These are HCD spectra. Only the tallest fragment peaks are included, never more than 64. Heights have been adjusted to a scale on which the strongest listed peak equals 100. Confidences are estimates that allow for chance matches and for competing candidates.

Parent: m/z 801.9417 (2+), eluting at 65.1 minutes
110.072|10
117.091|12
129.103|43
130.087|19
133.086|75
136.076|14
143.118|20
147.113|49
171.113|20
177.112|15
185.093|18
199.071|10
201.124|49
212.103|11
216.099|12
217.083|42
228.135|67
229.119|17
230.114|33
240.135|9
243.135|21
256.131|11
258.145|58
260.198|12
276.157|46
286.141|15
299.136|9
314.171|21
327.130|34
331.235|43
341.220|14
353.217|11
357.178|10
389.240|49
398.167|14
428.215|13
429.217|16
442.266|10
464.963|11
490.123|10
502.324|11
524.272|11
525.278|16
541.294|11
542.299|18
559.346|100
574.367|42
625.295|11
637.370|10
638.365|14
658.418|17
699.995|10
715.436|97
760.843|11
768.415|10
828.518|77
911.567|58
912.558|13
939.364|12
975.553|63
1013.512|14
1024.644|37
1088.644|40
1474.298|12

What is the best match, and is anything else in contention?
1. VADTQLM[Oxidation]LGVGLIEK (confident, 99%)

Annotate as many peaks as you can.
y_1 147.113, y_2 276.157, y_3 389.240, y_4 502.324, y_5 559.346, y_6 658.418, y_7 715.436, y_8 828.518, y_9 975.553, y_10 1088.644, b_2 171.113, b_3 286.141, y_1-H2O 129.103, y_1-NH3 130.087, y_10-CH4SO 1024.644, a_2 143.118, a_3 258.145, DT-H2O internal 199.071, TQ-H2O internal 212.103, DT internal 217.083, TQ internal 230.114, IE internal 243.135

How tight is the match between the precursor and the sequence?
theoretical_mz=801.9422; error=-0.6 ppm.

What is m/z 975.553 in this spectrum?
The ion at m/z 975.553 is y_9, corresponding to the last 9 residues (MLGVGLIEK), charge 1+.

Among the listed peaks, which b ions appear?
b2 and b3.

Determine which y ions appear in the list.
y1, y2, y3, y4, y5, y6, y7, y8, y9 and y10.